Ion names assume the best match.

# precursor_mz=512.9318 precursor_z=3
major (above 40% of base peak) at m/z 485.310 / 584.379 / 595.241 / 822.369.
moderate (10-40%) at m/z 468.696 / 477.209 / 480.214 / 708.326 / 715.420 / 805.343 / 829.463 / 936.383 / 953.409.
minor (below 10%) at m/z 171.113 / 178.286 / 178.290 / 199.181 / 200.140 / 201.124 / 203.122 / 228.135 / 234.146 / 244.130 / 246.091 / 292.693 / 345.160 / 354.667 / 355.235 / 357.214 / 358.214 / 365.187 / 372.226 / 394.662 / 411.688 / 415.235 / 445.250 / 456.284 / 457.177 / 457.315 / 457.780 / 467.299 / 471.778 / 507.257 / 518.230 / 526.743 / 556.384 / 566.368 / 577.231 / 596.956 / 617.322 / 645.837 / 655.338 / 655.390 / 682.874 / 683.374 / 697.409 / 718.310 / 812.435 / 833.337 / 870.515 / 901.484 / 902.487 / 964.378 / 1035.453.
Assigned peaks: 234.146 = y2 +SK, 365.187 = y3 +M, 480.214 = y4 +D, 595.241 = y5 +D, 708.326 = y6 +I, 354.667 = y6++, 822.369 = y7 +N, 411.688 = y7++, 953.409 = y8 +M, 477.209 = y8++, 526.743 = y9++ +V, 372.226 = b4, 485.310 = b5 +L, 584.379 = b6 +V, 292.693 = b6++, 715.420 = b7 +M, 358.214 = b7++, 829.463 = b8 +N, 415.235 = b8++, 471.778 = b9++ +I, 577.231 = y5-H2O, 805.343 = y7-NH3, 936.383 = y8-NH3, 468.696 = y8-NH3++, 1035.453 = y9-NH3, 518.230 = y9-NH3++, 467.299 = b5-H2O, 566.368 = b6-H2O, 697.409 = b7-H2O, 812.435 = b8-NH3, 457.315 = a5, 556.384 = a6, 507.257 = precursor-NH3+++, 200.140 = int. NI-CO, 228.135 = int. NI, 244.130 = int. TAA, 246.091 = int. MN, 345.160 = int. VMN, 355.235 = int. AALV, 357.214 = int. TAAL
Peptide: KTAALVMNIDDMSK, probability 99%
Mods: none | Formula: C64H113N17O22S2 | Calculated monoisotopic mass: 1535.7688 Da | Precursor mass error: +3.1 ppm | Matched intensity: 90% | Bond coverage: 9 of 13 | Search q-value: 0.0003 | Protein's organism: Escherichia coli | Residues whose order the peaks leave open: K1-A4, S13-K14

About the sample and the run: This one is from Escherichia coli. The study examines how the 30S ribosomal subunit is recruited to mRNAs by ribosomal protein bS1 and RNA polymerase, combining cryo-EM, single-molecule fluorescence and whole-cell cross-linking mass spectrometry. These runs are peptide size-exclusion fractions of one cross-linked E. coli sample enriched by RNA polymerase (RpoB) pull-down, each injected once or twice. Sample conditions: fraction: peptide SEC fraction 10. enzyme=trypsin. Instrument: Orbitrap Fusion Lumos (fragmentation by HCD).